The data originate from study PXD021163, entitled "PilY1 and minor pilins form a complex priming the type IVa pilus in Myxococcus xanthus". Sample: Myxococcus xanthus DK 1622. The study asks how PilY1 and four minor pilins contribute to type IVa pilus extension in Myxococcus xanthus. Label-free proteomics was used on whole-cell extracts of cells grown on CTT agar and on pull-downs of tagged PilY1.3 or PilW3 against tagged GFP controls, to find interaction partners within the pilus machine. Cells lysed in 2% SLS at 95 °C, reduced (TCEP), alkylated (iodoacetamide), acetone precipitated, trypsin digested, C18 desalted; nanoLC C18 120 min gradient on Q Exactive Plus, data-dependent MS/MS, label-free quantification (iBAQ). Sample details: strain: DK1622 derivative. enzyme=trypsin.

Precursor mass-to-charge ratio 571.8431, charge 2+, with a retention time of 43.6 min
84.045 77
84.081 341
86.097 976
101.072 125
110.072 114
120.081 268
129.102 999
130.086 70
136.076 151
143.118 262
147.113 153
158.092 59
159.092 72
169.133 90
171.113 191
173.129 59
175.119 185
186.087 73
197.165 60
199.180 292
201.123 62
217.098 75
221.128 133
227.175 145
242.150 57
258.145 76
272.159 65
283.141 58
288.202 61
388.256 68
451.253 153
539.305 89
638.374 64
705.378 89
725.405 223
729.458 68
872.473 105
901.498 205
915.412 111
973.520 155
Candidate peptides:
1. KLPVDVGSLSK (confidence 90%)
Formula: C51H91N13O16; Monoisotopic mass: 1141.6707 Da; Mass error: +0.9 ppm; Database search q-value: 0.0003; Protein: Mechanosensitive ion channel family protein (MXAN_5687, Q1D0J8); Observed mass: 1141.672 Da
Ions assigned:
  129.102 y1-H2O
  86.097 imm(L/I)
  84.081 imm(K-NH3)
  901.498 y9
  147.113 y1
  451.253 y9++
  705.378 y7
  258.145 internal GSL
  130.086 y1-NH3